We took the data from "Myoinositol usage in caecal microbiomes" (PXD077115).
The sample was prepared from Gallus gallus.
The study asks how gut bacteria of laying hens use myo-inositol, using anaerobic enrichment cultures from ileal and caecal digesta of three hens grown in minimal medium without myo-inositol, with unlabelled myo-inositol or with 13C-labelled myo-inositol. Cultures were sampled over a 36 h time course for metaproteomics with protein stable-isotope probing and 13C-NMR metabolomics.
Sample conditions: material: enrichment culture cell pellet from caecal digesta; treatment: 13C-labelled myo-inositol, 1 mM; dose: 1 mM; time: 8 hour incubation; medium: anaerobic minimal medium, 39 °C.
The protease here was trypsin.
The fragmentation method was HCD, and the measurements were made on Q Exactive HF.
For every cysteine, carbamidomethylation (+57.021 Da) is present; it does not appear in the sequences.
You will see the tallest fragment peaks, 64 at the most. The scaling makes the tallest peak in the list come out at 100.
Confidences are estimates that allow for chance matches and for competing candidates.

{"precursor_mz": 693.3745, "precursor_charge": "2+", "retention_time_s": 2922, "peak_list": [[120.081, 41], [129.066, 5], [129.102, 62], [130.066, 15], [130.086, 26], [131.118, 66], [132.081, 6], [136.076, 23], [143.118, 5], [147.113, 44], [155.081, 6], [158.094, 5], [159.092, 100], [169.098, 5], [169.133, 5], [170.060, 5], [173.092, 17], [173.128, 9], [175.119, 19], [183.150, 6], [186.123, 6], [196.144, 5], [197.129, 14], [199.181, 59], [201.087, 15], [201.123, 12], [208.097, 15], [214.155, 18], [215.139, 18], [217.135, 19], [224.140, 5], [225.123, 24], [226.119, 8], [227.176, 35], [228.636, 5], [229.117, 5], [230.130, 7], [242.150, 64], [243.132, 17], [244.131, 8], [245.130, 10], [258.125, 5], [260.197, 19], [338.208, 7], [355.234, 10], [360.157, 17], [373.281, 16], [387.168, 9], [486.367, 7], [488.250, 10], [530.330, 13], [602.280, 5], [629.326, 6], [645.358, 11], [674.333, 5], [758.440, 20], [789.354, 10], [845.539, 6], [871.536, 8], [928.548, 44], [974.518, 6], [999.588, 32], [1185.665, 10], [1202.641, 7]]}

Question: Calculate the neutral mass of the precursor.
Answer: Take the m/z, subtract 1.00728, multiply what remains by 2, and you get 1384.734 Da.

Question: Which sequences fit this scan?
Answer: AEWAGLLDELLR
Match confidence: 0.99

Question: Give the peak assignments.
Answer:
175.119: y1 +R
530.330: y4 +ELL
645.358: y5 +D
758.440: y6 +L
871.536: y7 +L
928.548: y8 +G
999.588: y9 +A
1185.665: y10 +W
201.087: b2 +AE
387.168: b3 +W
158.094: y1-NH3
173.092: a2
242.150: int AGL
355.234: int AGLL
159.092: Imm-W

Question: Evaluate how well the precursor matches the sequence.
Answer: The m/z should be 693.3748 in theory, so the error is -0.4 ppm.

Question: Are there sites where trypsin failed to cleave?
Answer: No missed sites.

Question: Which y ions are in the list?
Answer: y1, y4, y5, y6, y7, y8, y9 and y10.